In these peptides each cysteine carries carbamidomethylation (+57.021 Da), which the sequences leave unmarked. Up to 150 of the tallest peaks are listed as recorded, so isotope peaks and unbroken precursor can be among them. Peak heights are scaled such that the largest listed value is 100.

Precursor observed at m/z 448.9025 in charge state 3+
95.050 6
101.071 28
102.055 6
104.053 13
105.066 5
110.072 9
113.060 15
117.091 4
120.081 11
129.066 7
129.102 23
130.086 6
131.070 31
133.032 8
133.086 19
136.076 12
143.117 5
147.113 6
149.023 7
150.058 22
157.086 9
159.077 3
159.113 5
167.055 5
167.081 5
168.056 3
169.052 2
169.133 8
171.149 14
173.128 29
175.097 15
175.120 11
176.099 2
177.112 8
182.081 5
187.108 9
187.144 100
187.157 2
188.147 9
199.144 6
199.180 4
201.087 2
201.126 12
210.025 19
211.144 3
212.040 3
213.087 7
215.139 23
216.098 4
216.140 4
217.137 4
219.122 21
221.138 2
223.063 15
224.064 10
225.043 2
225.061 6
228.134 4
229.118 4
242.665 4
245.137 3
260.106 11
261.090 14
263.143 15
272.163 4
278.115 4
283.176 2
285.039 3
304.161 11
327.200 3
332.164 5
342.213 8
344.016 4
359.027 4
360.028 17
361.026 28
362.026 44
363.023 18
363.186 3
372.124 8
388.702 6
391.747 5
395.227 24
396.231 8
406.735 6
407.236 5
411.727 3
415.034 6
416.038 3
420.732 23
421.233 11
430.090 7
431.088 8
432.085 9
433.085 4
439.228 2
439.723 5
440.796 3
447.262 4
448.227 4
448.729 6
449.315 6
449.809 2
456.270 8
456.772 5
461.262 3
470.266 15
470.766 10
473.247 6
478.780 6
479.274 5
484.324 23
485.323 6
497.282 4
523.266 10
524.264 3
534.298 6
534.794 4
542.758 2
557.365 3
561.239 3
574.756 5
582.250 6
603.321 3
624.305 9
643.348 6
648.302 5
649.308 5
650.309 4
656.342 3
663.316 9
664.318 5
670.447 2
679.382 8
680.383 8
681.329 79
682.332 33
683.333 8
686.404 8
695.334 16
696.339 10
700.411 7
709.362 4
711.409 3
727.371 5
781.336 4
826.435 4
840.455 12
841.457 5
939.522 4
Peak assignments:
- y1, 150.06
- y2, 278.12
- b4, 497.28
- b6, 711.41
- b7, 840.46
- b7²⁺, 420.73
- b8, 939.52
- b8²⁺, 470.27
- b9²⁺, 534.30
- y2-H2O, 260.11
- y2-NH3, 261.09
- b4-H2O, 479.27
- b7-H2O²⁺, 411.73
- b8-H2O²⁺, 461.26
- imm. Q, 101.07
- imm. E, 102.06
- imm. M, 104.05
- b7²⁺ iso1, 421.23
- b8²⁺ iso1, 470.77
- b7 iso1, 841.46
Peptide: RKPDTIEVQQM
Confidence in the match: 0.65
Neutral mass: 1343.686 Da

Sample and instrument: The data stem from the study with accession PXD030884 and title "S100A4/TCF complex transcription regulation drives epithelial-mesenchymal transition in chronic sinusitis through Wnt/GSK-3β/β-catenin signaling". This one is from Homo sapiens. Recorded for this sample: material: nasal mucosa tissue; clinical group: chronic rhinosinusitis. Cleavage enzyme: trypsin. Instrument and fragmentation method: Q Exactive HF, HCD.